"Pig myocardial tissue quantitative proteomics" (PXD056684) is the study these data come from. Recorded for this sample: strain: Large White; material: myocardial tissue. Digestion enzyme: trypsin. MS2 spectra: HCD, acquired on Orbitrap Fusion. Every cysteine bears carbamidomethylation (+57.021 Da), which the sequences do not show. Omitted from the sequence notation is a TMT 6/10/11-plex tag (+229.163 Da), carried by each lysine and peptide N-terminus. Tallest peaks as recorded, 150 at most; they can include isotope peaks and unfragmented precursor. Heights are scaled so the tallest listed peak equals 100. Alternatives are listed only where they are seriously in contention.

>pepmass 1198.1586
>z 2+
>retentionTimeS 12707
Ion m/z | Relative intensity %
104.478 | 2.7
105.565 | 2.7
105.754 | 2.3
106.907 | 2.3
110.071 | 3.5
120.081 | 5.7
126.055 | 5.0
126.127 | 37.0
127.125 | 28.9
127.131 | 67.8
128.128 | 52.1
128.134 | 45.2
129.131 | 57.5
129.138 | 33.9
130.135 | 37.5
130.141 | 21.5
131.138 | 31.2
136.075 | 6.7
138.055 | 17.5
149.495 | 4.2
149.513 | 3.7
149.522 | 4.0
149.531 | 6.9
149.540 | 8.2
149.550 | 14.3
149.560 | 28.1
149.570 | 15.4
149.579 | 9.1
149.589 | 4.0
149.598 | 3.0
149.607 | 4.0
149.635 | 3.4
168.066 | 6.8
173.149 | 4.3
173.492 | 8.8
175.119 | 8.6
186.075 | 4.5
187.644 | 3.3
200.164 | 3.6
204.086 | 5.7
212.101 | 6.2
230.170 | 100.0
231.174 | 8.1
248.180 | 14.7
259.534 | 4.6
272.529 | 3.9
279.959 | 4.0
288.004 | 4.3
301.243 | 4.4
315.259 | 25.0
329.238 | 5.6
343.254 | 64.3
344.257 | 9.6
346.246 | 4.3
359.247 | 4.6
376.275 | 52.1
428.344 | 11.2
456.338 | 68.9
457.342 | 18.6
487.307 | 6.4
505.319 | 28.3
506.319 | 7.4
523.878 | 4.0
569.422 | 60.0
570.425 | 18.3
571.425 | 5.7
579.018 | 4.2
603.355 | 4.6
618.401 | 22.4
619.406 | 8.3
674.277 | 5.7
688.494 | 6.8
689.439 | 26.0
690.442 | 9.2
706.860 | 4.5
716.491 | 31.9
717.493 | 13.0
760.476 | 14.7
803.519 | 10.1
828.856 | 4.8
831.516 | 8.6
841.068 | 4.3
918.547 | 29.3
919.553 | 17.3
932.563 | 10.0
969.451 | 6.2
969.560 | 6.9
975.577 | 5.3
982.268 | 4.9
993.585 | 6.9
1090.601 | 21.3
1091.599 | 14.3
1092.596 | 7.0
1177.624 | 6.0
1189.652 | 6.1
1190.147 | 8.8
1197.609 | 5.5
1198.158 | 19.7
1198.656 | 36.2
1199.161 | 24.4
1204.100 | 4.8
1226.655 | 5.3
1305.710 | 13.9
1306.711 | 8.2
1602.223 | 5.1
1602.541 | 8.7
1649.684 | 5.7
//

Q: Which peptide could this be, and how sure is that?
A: LLLFSDGN[+0.9840]SQGTTAAAIEK
Probability: 99%

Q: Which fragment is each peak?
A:
  120.081 Imm-F
  126.127 tag reporter
  127.125 tag reporter
  127.131 tag reporter
  128.128 tag reporter
  128.134 tag reporter
  129.131 tag reporter
  129.138 tag reporter
  130.135 tag reporter
  130.141 tag reporter
  131.138 tag reporter
  230.170 tag ion
  231.174 tag ion isotope
  315.259 a1
  343.254 b1
  344.257 b1 isotope
  359.247 y1-NH3
  376.275 y1
  428.344 a2
  456.338 b2
  457.342 b2 isotope
  487.307 y2-H2O
  505.319 y2
  506.319 y2 isotope
  569.422 b3
  570.425 b3 isotope
  571.425 b3 2nd isotope
  618.401 y3
  619.406 y3 isotope
  688.494 a4
  689.439 y4
  690.442 y4 isotope
  716.491 b4
  717.493 b4 isotope
  760.476 y5
  803.519 b5
  831.516 y6
  918.547 b6
  919.553 b6 isotope
  932.563 y7
  975.577 b7
  1090.601 b8
  1091.599 b8 isotope
  1092.596 b8 2nd isotope
  1177.624 b9
  1189.652 p-NH3++
  1190.147 p-NH3++ isotope
  1198.158 p++
  1198.656 p++ isotope
  1199.161 p++ 2nd isotope

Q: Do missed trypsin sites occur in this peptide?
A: Zero.